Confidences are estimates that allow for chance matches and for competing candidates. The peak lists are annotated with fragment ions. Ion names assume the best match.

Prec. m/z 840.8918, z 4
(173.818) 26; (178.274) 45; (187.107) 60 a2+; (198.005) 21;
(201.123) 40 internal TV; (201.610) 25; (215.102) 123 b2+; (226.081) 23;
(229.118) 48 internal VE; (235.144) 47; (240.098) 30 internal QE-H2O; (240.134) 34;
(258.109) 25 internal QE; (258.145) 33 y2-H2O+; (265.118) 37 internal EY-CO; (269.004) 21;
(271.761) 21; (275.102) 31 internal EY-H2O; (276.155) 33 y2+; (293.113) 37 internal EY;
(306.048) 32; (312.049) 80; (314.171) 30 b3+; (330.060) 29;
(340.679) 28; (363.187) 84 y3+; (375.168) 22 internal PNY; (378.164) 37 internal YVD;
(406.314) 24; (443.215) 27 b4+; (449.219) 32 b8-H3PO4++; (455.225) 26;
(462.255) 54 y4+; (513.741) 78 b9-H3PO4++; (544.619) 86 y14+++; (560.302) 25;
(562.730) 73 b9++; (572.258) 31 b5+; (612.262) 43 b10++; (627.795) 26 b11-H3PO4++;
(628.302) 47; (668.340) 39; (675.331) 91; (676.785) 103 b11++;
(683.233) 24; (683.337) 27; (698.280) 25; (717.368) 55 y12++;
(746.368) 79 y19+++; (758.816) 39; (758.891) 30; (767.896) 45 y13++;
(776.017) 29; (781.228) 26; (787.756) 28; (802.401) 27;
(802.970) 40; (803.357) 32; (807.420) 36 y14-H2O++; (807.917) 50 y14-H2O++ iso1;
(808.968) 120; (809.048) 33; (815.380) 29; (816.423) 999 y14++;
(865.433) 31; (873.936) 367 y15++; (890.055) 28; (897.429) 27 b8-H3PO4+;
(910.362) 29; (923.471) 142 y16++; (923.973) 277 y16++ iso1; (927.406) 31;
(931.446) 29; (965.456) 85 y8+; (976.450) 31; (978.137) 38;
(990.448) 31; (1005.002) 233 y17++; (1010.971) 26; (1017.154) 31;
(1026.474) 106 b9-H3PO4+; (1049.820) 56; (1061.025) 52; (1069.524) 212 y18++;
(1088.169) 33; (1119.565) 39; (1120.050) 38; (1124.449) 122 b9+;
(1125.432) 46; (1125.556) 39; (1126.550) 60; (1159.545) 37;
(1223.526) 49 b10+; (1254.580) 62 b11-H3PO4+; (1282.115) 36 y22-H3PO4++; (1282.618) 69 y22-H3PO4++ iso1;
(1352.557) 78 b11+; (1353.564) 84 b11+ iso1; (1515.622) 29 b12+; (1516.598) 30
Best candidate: VDVEEKS[+79.9663]QEVEYVDPTVNRVPNYEVSEK [99%]
PTMs: phosphorylation on S7
Elemental formula: C142H223N36O56P
Precursor mass error: -1.9 ppm
Explained intensity: 70%
Precursor neutral mass: 3359.538 Da
Stretches of unproven order: V1-D2, K6-E9, V17-V20, P21-E24, E27-K28

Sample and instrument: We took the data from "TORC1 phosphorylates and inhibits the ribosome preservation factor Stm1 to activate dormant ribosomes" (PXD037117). Species listed for the study: Saccharomyces cerevisiae and Homo sapiens. Conditions of this sample: extract: phosphopeptides (Fe(III)-IMAC enrichment). Spectra were acquired on Orbitrap Fusion Lumos.